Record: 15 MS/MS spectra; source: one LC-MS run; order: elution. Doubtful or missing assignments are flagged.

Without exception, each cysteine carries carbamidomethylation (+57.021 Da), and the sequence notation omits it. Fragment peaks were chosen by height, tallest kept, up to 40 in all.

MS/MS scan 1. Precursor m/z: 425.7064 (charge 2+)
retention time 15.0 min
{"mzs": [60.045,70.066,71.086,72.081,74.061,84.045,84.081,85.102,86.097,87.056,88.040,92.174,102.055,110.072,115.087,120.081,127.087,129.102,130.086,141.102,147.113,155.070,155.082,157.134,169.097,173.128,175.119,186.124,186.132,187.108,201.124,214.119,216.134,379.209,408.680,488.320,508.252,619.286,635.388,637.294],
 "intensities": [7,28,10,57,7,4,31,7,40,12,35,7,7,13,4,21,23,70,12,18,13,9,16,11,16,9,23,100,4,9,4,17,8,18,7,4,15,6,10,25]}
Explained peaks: y1 (175.119); y3 (379.209); y4 (508.252); y5 (637.294); b2 (214.119); y5-H2O (619.286); a1 (87.056); a2 (186.124); Imm-V (72.081); Imm-E-H2O (84.045); Imm-E (102.055); Imm-F (120.081)
Best match: NVEEGFR
Match confidence: 75%

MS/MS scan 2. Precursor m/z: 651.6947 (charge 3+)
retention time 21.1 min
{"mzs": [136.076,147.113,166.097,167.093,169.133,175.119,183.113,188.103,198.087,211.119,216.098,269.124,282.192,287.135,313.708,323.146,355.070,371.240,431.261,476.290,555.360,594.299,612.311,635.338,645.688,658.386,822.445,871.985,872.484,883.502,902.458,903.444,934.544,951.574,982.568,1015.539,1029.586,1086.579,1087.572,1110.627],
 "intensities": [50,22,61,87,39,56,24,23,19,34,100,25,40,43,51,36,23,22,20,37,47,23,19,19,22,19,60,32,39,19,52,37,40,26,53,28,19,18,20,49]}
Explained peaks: none made
Best match: unassigned

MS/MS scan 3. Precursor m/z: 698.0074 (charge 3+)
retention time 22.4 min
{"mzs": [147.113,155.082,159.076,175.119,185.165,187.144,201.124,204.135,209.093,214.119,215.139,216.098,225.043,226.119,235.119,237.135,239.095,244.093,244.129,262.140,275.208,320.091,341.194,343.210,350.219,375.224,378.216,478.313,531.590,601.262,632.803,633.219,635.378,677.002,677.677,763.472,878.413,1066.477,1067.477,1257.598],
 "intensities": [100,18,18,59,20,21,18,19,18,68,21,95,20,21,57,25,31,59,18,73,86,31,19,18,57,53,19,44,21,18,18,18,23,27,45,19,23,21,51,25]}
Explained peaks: y1 (147.113); y2 (262.140); y3 (375.224); y5 (635.378); b4 (478.313); y2-H2O (244.129); internal IVH (350.219); internal PM[Oxidation]GESD (633.219)
Best match: KIVHPM[Oxidation]GESDAM[Oxidation]EFLIDK
Match confidence: 85%
Error: -0.6 ppm; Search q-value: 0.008; Source protein: Transcription termination factor Rho (rho, B6EPA6)

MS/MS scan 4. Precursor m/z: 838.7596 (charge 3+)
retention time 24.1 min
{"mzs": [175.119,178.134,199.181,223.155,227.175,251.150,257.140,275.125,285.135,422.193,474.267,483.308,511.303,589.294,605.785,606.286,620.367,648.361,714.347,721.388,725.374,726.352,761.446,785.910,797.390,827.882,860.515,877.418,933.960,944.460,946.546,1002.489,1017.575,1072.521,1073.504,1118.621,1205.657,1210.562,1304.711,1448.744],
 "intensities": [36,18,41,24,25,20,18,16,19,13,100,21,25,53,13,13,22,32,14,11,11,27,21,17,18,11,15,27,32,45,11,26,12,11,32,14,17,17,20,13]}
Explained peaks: none made
Best match: no reliable match
Several fragments fit a peptide of similar m/z: LLFHHIVTSANAHEFAHNGIER [z=3] - y1 (175.119); b2 (227.175); y4 (474.267); b4 (511.303); b5 (648.361); y6 (725.374); b6 (761.446); b7 (860.515); y9 (1072.521); b12 (1304.711)

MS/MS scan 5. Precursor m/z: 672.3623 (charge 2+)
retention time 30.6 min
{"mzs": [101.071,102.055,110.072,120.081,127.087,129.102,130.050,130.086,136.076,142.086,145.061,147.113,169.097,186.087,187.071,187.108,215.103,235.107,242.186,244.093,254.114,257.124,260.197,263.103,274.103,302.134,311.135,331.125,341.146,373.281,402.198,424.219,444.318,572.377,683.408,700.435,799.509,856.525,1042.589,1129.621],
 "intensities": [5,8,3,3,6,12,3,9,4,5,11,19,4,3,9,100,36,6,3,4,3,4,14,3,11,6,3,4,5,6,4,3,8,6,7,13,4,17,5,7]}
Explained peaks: none made
Best match: unidentified

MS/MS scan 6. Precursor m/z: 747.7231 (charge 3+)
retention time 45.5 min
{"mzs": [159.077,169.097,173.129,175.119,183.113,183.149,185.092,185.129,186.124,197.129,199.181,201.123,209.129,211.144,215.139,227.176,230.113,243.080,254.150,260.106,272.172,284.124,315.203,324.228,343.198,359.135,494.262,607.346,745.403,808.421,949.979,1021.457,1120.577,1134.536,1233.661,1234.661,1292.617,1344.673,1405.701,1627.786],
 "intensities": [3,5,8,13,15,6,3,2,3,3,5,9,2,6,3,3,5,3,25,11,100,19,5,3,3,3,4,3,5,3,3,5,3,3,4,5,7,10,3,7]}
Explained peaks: none made
Best match: not identified

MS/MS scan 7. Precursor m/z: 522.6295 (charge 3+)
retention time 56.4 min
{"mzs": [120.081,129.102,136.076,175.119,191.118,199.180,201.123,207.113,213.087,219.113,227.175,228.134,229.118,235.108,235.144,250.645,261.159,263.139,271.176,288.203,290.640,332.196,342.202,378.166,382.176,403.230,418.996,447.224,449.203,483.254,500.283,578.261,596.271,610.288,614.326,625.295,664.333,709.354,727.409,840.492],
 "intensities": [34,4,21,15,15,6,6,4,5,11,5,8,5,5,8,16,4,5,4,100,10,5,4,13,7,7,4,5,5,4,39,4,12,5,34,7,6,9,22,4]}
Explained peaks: none made
Best match: no confident match

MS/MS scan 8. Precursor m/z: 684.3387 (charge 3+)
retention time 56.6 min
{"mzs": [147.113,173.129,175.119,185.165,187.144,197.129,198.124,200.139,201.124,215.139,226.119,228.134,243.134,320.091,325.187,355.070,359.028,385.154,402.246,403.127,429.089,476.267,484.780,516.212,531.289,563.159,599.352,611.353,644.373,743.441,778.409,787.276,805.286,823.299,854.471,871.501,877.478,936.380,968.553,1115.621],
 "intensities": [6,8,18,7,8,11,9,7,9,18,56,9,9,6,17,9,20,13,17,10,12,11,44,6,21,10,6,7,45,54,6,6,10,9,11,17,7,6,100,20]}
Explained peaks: none made
Best match: none found

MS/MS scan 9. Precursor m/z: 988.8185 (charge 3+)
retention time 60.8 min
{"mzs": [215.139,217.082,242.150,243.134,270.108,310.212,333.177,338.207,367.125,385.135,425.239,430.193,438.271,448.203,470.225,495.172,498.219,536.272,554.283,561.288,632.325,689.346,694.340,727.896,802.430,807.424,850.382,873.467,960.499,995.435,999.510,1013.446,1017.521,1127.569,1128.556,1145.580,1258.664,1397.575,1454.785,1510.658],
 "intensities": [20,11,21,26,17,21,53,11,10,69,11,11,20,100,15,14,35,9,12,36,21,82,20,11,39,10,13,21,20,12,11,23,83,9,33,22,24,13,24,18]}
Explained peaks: y3 (333.177); b2 (243.134); b7 (850.382); b8 (1013.446); b12 (1397.575); b13 (1510.658); y4-NH3 (430.193); y11-NH3 (999.510); y12-NH3 (1127.569); b3-H2O (338.207); b4-H2O (425.239); b5-H2O (554.283); b8-H2O (995.435); a2 (215.139); internal ALG (242.150); internal PGD (270.108); internal LPV (310.212); internal PGDD (385.135); internal PVIQ (438.271); internal SEYD (495.172); internal PGDDL (498.219)
Best match: ELLSEYDYPGDDLPVIQGSALGALNGEK selected as M+1
Match confidence: 35%

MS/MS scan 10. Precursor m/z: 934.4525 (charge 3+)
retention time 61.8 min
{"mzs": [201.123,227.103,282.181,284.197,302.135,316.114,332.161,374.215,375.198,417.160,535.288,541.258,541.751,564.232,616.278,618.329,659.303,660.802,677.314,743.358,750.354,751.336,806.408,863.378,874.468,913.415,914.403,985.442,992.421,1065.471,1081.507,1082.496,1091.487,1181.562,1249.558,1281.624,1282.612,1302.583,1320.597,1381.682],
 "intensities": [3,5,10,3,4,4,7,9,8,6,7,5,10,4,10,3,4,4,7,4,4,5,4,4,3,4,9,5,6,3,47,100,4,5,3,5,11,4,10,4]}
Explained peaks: none made
Best match: no confident match
Several fragments fit a peptide of similar m/z: TAEDFLGEEVTGAVVTVPAYFNDAQR [z=3] - b3 (302.135); y3 (374.215); b4 (417.160); b5 (564.232); b6 (677.314); y6 (750.354); b8 (863.378); y7 (913.415); b9 (992.421); y9 (1081.507); b10 (1091.487); b12 (1249.558); y11 (1281.624); b13 (1320.597)

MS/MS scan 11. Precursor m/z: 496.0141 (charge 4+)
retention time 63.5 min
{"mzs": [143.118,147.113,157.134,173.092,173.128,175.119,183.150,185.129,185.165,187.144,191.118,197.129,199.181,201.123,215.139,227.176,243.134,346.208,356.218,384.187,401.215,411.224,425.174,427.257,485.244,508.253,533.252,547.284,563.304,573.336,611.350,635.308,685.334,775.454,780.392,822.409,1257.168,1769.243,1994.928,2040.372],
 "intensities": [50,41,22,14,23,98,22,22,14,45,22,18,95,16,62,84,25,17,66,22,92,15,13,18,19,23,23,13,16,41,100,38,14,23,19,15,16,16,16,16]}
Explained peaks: none made
Best match: unassigned

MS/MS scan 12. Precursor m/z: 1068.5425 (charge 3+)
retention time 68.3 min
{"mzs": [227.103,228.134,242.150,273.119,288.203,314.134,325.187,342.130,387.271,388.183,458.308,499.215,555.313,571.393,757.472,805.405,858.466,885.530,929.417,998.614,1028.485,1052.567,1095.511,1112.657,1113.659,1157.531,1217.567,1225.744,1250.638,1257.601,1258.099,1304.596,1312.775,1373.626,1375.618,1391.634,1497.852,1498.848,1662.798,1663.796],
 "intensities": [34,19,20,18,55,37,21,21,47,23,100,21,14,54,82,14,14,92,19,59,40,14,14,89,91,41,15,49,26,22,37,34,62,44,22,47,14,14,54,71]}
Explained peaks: none made
Best match: no confident match

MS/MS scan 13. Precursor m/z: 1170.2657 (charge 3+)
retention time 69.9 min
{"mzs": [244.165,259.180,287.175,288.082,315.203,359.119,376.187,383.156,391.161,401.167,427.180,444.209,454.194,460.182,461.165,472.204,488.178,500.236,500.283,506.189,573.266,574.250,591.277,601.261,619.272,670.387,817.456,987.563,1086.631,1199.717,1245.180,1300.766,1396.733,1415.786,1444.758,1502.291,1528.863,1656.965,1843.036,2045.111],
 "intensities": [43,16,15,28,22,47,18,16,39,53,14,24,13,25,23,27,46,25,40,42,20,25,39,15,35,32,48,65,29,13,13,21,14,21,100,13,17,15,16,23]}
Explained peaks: none made
Best match: no reliable match

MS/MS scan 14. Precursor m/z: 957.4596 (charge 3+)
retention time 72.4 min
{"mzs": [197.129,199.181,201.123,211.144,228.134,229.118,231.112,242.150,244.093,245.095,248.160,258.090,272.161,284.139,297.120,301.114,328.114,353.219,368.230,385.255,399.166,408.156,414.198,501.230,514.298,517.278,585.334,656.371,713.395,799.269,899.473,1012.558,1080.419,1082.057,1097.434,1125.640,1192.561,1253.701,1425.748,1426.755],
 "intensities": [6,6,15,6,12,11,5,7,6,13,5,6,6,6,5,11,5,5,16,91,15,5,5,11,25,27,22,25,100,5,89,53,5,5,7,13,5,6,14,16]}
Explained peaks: none made
Best match: no reliable match

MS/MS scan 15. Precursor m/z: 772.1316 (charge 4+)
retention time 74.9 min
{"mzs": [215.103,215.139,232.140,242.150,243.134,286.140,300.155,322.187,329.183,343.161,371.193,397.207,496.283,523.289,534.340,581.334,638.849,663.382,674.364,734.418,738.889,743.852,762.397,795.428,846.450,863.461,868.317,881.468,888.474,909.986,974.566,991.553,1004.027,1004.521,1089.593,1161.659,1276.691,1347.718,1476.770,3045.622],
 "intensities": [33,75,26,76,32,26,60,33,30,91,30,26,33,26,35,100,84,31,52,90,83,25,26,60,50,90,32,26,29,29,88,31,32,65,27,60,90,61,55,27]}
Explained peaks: none made
Best match: unknown

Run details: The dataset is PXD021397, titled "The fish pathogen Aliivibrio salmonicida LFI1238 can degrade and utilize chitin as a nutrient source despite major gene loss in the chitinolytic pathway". Taxon: Aliivibrio salmonicida LFI1238. Sample details: strain: LFI1238; medium: minimal medium with 1% beta-chitin as sole carbon source; time: mid-exponential phase. Proteolysis was carried out with trypsin. The mass spectrometer used was Q Exactive, with HCD as the fragmentation method.